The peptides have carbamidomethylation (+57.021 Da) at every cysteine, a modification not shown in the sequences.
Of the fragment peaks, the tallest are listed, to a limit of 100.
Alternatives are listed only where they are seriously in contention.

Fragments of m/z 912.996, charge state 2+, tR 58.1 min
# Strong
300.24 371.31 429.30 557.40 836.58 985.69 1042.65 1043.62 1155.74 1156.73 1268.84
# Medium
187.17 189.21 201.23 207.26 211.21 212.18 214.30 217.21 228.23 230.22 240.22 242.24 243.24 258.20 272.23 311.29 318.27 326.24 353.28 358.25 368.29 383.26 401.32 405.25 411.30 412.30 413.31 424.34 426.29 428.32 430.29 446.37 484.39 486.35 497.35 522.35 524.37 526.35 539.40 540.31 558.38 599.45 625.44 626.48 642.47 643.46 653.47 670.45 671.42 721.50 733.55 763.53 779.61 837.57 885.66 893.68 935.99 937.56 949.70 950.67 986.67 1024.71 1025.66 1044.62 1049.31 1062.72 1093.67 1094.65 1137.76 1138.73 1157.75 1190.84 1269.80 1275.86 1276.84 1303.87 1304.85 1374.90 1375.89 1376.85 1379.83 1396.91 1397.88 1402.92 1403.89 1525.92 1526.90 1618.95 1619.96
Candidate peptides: {"ADIEQILGPRPIVTDTS": "very strong, 99%"}
Modified residues: none
Calculated monoisotopic mass: 1823.9629 Da
Matched intensity: 63%
Bonds covered: 13 of 16
Protein match: Metalloprotease, putative (Tb11.01.6360, Q381W2)
Location: 661-677
Organism: Trypanosoma brucei
Observed mass: 1823.977 Da
Peak annotations: b2+ 187.17; y2-H2O+ 189.21; y2+ 207.26; a3+ 272.23; b3+ 300.24; a4+ 401.32; y4-H2O+ 405.25; b4-H2O+ 411.30; b4+ 429.30; b4+ isotope 430.29; y5+ 522.35; b5-H2O+ 539.40; b5+ 557.40; b5+ isotope 558.38; a6+ 642.47; b6-NH3+ 653.47; b6+ 670.45; b6+ isotope 671.42; y14++ 763.53; b9+ 937.56; y9+ 985.69; y9+ isotope 986.67; y10-H2O+ 1024.71; y10+ 1042.65; y10+ isotope 1043.62; b10+ 1093.67; b10+ isotope 1094.65; y11-H2O+ 1137.76; y11+ 1155.74; y11+ isotope 1156.73; b11+ 1190.84; y12+ 1268.84; y12+ isotope 1269.80; a12+ 1275.86; b12+ 1303.87; b12+ isotope 1304.85; a13+ 1374.90; y13-NH3+ 1379.83; y13+ 1396.91; y13+ isotope 1397.88; b13+ 1402.92; b13+ isotope 1403.89; y14+ 1525.92; y14+ isotope 1526.90; b15+ 1618.95; b15+ isotope 1619.96

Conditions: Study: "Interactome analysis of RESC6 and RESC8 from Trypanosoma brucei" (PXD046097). The sample was obtained from Trypanosoma brucei. Conditions of this sample: strain: procyclic form 29-13; material: mitochondrial extract; extract: streptavidin pulldown of biotinylated proteins; genotype: RESC6-TurboID, RESC14 RNAi. Protein cleavage by trypsin. Instrument used: Orbitrap Fusion Lumos. Fragmentation used: HCD. Fragment tolerance: 0.5 m/z.